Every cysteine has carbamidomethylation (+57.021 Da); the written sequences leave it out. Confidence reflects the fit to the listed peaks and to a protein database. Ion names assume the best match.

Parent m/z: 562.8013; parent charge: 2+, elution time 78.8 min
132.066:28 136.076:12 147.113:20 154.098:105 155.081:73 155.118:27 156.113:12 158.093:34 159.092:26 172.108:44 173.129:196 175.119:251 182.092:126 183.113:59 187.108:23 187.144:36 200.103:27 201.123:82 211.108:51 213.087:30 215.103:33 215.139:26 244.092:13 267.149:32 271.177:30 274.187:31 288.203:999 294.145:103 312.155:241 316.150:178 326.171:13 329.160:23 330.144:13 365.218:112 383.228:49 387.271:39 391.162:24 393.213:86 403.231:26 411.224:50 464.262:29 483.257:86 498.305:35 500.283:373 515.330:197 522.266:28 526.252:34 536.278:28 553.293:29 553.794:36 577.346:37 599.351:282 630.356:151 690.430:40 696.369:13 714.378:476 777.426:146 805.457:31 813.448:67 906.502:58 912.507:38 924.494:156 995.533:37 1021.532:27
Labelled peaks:
mz,ion
175.12,y1 +R
288.20,y2 +I
403.23,y3 +D
500.28,y4 +P
599.35,y5 +V
714.38,y6 +D
813.45,y7 +V
211.11,b2 +[Gln->pyro-Glu]-QV
312.16,b3 +T
411.22,b4 +V
526.25,b5 +D
158.09,y1-NH3
271.18,y2-NH3
483.26,y4-NH3
696.37,y6-H2O
294.15,b3-H2O
393.21,b4-H2O
183.11,a2
383.23,a4
553.79,prec-H2O^2
173.13,internal VT-CO
187.11,internal VD-CO
201.12,internal VT
213.09,internal PD
215.10,internal VD
316.15,internal TVD
326.17,internal PDI
Best hit: [Gln->pyro-Glu]-QVTVDVPDIR [confident, 99%]
Modified residues: cyclisation to pyroglutamate on the N-terminus
Calculated monoisotopic mass: 1123.5873 Da
Precursor mass error: +0.6 ppm
Cleavages seen: 8 of 9
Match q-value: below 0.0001
Measured neutral mass: 1123.588 Da

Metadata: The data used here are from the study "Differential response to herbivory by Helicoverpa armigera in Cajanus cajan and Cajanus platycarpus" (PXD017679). Sample organism: Cajanus cajan. Experimental condition: material: leaf. Digestion: trypsin. The mass spectrometer used for acquisition was Q Exactive HF.